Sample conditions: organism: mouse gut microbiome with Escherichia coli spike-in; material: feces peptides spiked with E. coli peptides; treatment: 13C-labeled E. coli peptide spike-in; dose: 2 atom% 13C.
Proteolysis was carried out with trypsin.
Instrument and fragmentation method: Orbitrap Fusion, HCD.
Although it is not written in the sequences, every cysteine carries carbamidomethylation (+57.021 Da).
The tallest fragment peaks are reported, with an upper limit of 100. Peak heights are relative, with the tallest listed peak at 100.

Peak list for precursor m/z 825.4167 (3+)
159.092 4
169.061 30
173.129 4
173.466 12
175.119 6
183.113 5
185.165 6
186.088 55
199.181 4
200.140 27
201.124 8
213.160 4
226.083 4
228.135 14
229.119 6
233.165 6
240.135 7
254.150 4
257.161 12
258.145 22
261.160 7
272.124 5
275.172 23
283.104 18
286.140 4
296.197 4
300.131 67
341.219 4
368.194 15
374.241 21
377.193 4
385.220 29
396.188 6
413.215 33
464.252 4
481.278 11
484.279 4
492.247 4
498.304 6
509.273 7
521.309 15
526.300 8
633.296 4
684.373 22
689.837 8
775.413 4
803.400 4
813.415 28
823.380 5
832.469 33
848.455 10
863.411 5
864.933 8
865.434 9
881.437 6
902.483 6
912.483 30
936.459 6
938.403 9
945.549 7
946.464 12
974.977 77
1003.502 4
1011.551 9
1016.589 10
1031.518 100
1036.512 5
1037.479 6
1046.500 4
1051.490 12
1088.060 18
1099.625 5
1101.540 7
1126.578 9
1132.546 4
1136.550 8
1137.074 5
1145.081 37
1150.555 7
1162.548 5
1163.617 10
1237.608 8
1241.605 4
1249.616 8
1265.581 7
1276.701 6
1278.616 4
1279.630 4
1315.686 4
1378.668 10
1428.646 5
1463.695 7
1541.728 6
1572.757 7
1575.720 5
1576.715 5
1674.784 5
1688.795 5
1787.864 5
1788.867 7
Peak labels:
275.172,y2+ +QK
374.241,y3+ +V
521.309,y4+ +F
261.160,y4++
684.373,y5+ +Y
813.415,y6+ +E
912.483,y7+ +V
1011.551,y8+ +V
1126.578,y9+ +D
1241.605,y10+ +D
1572.757,y13+ +PYA
864.933,y14++ +R
946.464,y15++ +Y
974.977,y16++ +G
1031.518,y17++ +L
1088.060,y18++ +I
1145.081,y19++ +N
186.088,b2+ +GQ
300.131,b3+ +N
413.215,b4+ +I
526.300,b5+ +L
902.483,b8+ +GYR
1463.695,b13+
257.161,y2-H2O+
258.145,y2-NH3+
169.061,b2-NH3+
283.104,b3-NH3+
396.188,b4-NH3+
509.273,b5-NH3+
385.220,a4+
498.304,a5+
200.140,internal-NI-CO
201.124,internal-VE-CO
228.135,internal-NI
229.119,internal-VE
341.219,internal-NIL
377.193,internal-GYR
865.434,y14++ iso1
Peptide call: GQNILGYRPYADDVVEYFVQK
Match probability: 99%
Next best: none
Elemental formula: C114H168N28O34 | Theoretical neutral mass: 2473.2278 Da | Precursor mass error: +0.2 ppm | Backbone bonds with an ion: 16 of 20 | Neutral mass: 2473.228 Da